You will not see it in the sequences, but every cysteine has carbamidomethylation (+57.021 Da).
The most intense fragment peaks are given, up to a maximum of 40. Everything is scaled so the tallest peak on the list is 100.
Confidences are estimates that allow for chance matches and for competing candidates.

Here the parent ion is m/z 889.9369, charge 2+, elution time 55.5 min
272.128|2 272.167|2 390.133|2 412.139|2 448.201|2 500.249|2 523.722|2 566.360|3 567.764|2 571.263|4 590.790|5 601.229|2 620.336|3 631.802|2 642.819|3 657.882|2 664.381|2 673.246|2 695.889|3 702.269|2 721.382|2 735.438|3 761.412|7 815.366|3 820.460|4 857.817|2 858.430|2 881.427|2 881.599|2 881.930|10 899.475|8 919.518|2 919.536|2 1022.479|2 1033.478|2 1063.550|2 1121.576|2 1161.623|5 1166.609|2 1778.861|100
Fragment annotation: none
Possible peptides: unidentified
Measured neutral mass: 1777.859 Da

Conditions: Cleavage enzyme: trypsin. Acquisition instrument: Q Exactive.